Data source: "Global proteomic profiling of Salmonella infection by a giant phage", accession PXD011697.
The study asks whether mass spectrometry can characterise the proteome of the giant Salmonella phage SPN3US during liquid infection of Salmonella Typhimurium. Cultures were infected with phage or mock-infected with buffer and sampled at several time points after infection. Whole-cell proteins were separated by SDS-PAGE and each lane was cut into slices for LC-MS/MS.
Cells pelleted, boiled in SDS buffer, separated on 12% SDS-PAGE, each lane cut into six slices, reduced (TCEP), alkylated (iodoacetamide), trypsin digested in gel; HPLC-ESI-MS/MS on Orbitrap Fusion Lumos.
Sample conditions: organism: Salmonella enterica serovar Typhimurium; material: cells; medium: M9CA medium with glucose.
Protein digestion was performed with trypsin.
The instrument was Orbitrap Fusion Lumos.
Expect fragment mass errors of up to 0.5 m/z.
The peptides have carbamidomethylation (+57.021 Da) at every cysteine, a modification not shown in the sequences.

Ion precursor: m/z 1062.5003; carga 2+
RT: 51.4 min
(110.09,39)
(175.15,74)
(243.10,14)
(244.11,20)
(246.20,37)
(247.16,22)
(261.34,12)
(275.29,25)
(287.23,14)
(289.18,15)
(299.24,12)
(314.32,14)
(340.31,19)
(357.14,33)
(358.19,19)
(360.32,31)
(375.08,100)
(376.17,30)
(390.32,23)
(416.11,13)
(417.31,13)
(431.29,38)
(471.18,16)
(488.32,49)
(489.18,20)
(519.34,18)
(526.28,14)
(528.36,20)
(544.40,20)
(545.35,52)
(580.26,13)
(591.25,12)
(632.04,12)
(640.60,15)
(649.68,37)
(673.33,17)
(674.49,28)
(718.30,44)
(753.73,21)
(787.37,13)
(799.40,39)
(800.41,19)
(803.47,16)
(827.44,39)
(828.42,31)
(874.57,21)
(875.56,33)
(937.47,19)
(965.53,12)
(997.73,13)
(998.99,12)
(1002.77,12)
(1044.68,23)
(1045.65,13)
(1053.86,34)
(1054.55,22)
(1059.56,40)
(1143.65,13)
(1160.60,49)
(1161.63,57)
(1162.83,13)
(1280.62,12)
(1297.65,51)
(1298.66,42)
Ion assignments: 110.09 H immonium, 175.15 y1, 246.20 b2, 287.23 y2-NH3, 357.14 b3-H2O, 375.08 b3, 376.17 b3 isotope, 417.31 y3, 471.18 b4-NH3, 488.32 b4, 489.18 b4 isotope, 528.36 y4-NH3, 545.35 y4, 591.25 a5, 649.68 y11²⁺, 673.33 b6-NH3, 674.49 y5, 718.30 y12²⁺, 787.37 y6, 799.40 a7, 827.44 b7, 874.57 y7, 875.56 y15²⁺, 1053.86 prec-H2O²⁺, 1059.56 y9, 1143.65 y10-NH3, 1160.60 y10, 1280.62 y11-NH3, 1297.65 y11, 1298.66 y11 isotope
Candidates:
#1 MNELMAHHTGQSLEQIER (prob. 99%)
PTMs: none
Mass error: -1.3 ppm
Share of listed intensity explained: 61%
Cleavages seen: 13 of 17
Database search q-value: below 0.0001
Neutral mass: 2122.986 Da
Residues whose order the peaks leave open: M1-N2, M5-A6, G10-Q11, I16-E17